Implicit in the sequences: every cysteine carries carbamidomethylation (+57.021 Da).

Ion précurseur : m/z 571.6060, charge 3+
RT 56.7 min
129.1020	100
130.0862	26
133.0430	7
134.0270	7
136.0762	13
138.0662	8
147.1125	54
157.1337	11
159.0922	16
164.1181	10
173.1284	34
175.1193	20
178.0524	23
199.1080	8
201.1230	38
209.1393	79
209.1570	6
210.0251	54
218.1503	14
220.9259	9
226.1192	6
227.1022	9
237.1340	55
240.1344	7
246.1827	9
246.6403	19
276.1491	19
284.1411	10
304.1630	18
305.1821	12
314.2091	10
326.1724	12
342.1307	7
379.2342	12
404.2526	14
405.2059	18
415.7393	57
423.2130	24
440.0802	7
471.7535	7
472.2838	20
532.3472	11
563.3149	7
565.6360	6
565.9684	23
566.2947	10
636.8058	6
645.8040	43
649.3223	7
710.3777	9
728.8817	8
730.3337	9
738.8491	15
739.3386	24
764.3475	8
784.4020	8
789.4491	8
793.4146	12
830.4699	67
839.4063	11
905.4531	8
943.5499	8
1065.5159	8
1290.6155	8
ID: HVWPEDCEQKVSAK [almost certain]
Modifications: only the fixed ones; Calculated mass: 1711.7988 Da; Precursor mass error: -1.5 ppm; Share of listed intensity explained: 49%; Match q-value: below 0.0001; Source protein: Threonine synthase-like 1 (THNSL1, Q8IYQ7); Protein's organism: Homo sapiens
Fragment assignments:
129.1020	100 "y1-H2O"
130.0862	26 "y1-NH3"
133.0430	7 "C(cam) immonium"
134.0270	7 "?"
136.0762	13 "?"
138.0662	8 "?"
147.1125	54 "y1"
157.1337	11 "?"
159.0922	16 "W immonium"
164.1181	10 "?"
173.1284	34 "?"
175.1193	20 "?"
178.0524	23 "?"
199.1080	8 "?"
201.1230	38 "y2-NH3"
209.1393	79 "a2"
209.1570	6 "?"
210.0251	54 "?"
218.1503	14 "y2"
220.9259	9 "?"
226.1192	6 "?"
227.1022	9 "?"
237.1340	55 "b2"
240.1344	7 "?"
246.1827	9 "?"
246.6403	19 "?"
276.1491	19 "?"
284.1411	10 "?"
304.1630	18 "?"
305.1821	12 "y3"
314.2091	10 "?"
326.1724	12 "?"
342.1307	7 "internal PED"
379.2342	12 "?"
404.2526	14 "y4"
405.2059	18 "b3-H2O"
415.7393	57 "?"
423.2130	24 "b3"
440.0802	7 "?"
471.7535	7 "?"
472.2838	20 "?"
532.3472	11 "y5"
563.3149	7 "?"
565.6360	6 "?"
565.9684	23 "?"
566.2947	10 "?"
636.8058	6 "y11-H2O^2"
645.8040	43 "y11^2"
649.3223	7 "?"
710.3777	9 "?"
728.8817	8 "?"
730.3337	9 "y12-NH3^2"
738.8491	15 "y12^2"
739.3386	24 "b12-H2O^2"
764.3475	8 "b6"
784.4020	8 "?"
789.4491	8 "y7"
793.4146	12 "?"
830.4699	67 "?"
839.4063	11 "?"
905.4531	8 "?"
943.5499	8 "?"
1065.5159	8 "?"
1290.6155	8 "y11"

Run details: The study covers Homo sapiens and Mus musculus. Proteolytic enzyme: trypsin. Analysis was carried out on Q Exactive.